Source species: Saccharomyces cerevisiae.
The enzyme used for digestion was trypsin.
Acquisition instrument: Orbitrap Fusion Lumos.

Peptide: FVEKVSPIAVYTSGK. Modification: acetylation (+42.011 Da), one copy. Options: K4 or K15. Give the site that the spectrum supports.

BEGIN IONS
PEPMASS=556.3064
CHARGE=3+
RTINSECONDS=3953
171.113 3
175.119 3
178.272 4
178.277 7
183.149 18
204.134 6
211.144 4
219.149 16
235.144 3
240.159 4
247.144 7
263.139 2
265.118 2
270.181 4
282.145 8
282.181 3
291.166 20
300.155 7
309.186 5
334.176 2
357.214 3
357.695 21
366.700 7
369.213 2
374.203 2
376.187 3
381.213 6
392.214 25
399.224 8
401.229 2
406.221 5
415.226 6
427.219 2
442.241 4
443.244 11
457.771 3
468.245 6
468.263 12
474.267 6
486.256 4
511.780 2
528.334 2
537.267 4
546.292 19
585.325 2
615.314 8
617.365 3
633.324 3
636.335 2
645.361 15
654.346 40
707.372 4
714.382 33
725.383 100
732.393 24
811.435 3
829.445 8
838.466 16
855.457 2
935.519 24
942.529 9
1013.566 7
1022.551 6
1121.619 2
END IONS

FVEK[Acetyl]VSPIAVYTSGK, with K4 as the site. With the modification on K4 there is a fit to y4 at 392.214, y6 at 654.346 and y7 at 725.383; with it on K15 there is not.

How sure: 85%
Peaks accounted for: 171.113 = int(AV), 183.149 = int(PI-CO), 204.134 = y2, 211.144 = int(PI), 219.149 = a2, 235.144 = int(VY-CO), 247.144 = b2, 263.139 = int(VY), 265.118 = int(YT), 270.181 = int(K[Acetyl]V), 282.145 = int(EK[Acetyl]-H2O), 282.181 = int(PIA), 291.166 = y3, 300.155 = int(EK[Acetyl]), 334.176 = int(AVY), 357.214 = int(K[Acetyl]VS), 357.695 = b6-H2O^2, 366.700 = b6^2, 369.213 = int(SPIA), 374.203 = y4-H2O, 376.187 = b3, 381.213 = int(VEK[Acetyl]-H2O), 392.214 = y4, 399.224 = int(VEK[Acetyl]), 406.221 = b7-H2O^2, 415.226 = b7^2, 468.263 = y9^2, 486.256 = int(EK[Acetyl]VS), 511.780 = y10^2, 537.267 = y5-H2O, 546.292 = b4, 617.365 = a5, 636.335 = y6-H2O, 645.361 = b5, 654.346 = y6, 707.372 = y7-H2O, 714.382 = b6-H2O, 725.383 = y7, 732.393 = b6, 811.435 = b7-H2O, 829.445 = b7, 838.466 = y8, 935.519 = y9, 942.529 = b8, 1013.566 = b9, 1022.551 = y10, 1121.619 = y11